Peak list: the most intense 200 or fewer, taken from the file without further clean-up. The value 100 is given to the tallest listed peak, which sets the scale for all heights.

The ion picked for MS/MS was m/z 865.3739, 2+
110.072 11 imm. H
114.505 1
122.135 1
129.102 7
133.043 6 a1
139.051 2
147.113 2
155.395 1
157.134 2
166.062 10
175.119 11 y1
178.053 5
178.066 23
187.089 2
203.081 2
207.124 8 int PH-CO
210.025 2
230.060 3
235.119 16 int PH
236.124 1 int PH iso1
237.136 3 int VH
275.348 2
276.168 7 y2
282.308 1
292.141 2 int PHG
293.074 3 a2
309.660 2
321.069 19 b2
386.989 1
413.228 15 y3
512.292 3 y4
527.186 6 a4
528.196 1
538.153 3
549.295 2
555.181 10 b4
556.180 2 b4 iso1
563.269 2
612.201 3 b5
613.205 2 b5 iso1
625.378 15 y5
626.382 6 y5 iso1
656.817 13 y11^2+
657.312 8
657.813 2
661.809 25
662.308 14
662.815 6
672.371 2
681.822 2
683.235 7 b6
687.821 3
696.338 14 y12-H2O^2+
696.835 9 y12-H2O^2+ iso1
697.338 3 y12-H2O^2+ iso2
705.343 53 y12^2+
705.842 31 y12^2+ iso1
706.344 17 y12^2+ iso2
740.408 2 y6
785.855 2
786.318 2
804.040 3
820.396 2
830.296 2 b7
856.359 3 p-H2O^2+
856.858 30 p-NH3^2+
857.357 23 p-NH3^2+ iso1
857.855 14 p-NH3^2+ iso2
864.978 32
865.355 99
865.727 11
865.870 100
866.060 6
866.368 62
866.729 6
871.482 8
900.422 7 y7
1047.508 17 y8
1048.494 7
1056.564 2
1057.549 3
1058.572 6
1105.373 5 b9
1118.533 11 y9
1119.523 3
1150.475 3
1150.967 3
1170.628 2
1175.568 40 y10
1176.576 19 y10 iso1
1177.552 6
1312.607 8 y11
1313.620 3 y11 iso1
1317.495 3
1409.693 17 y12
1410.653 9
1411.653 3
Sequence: C(+57.02)C(+57.02)PHGAFC(+57.02)DLVHTR, confident, 99%
Modifications: carbamidomethylation on C1, carbamidomethylation on C2 and carbamidomethylation on C8
Elemental formula: C71H108N24O21S3
Mass error: +2.9 ppm
Backbone bonds with an ion: 12 of 13
From protein: Progranulin (GRN, P28799)
Protein's organism: Homo sapiens
Precursor neutral mass: 1728.733 Da

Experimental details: Organism of origin: Homo sapiens. Sample conditions: strain: HUVEC; material: endothelial cell lysate immunoprecipitate; treatment: VEGF; time: 60 min; extract: control IP (mouse IgG); method: nanoLC-MS/MS Q Exactive, label-free DDA. These are HCD spectra.